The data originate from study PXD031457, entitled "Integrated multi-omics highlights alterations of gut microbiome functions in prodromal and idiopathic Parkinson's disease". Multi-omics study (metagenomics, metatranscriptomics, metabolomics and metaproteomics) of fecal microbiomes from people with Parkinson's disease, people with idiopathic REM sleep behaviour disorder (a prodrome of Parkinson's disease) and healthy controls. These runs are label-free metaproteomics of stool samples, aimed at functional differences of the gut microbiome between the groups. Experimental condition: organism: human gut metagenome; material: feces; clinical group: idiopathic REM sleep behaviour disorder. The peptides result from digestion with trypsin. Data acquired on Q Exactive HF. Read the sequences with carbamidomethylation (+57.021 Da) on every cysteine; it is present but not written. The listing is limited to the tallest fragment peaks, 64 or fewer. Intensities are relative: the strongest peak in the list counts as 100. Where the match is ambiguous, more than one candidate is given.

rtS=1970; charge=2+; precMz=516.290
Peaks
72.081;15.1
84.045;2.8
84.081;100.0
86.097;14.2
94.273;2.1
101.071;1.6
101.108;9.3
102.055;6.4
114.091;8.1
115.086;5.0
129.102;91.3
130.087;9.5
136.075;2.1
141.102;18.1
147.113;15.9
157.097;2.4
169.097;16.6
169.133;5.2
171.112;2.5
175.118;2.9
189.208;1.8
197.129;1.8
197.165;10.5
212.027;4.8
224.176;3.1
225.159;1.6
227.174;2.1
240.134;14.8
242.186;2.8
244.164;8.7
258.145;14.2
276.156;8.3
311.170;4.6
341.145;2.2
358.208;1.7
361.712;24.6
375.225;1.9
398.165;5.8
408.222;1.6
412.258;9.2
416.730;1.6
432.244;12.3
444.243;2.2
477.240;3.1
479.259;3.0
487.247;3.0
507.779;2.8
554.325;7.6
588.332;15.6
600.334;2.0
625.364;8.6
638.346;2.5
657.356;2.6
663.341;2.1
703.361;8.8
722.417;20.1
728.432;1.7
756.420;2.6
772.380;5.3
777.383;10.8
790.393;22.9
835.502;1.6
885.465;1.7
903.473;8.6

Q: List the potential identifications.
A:
1. KLSN[Deamidated]GVGVEK (very strong)

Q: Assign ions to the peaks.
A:
ion	m/z
immonium V	72.081
immonium E-18	84.045
immonium K-17	84.081
immonium L/I	86.097
a1	101.108
immonium E	102.055
y1-18	129.102
y1-17	130.087
y1	147.113
b2-18	224.176
b2-17	225.159
b2	242.186
y2-18	258.145
y2	276.156
y3	375.225
y4	432.244
b4	444.243
p-17(2+)	507.779
y6	588.332
b6	600.334
b7	657.356
y7	703.361
a8	728.432
b8	756.420
y8-18	772.380
y8	790.393
b9	885.465
y9	903.473

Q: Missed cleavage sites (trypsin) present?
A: 1; cleavage was missed after K1.

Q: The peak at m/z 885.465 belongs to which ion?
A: m/z 885.465 is identified as b9, representing the first 9 residues (KLSNGVGVE), charge 1+.

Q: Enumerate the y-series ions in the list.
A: y1, y2, y3, y4, y6, y7, y8 and y9.

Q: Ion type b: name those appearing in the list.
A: b2, b4, b6, b7, b8 and b9.